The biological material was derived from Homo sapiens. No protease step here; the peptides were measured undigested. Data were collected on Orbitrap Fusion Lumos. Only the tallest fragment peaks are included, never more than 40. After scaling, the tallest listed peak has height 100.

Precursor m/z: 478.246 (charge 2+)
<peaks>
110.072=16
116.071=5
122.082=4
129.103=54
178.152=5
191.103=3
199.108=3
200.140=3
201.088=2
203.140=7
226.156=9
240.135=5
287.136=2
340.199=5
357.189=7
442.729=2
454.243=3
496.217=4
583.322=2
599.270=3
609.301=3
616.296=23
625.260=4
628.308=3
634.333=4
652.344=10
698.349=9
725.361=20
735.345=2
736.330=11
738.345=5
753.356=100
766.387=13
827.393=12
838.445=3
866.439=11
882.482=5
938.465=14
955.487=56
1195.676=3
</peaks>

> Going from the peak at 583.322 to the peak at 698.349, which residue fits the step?
The difference is 115.027, which corresponds to aspartate (D), residue mass 115.027.

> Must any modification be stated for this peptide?
No modification to report.

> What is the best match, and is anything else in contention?
KEDTAAHIA
Match probability: 99%

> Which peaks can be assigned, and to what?
- immonium H, 110.072
- y2, 203.140
- b2-H2O, 240.135
- y3, 340.199
- y6, 583.322
- b6-NH3, 599.270
- b6, 616.296
- y7, 698.349
- a7, 725.361
- b7-H2O, 735.345
- b7-NH3, 736.330
- b7, 753.356
- y8, 827.393
- a8, 838.445
- b8, 866.439
- p, 955.487

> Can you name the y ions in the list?
y2, y3, y6, y7 and y8.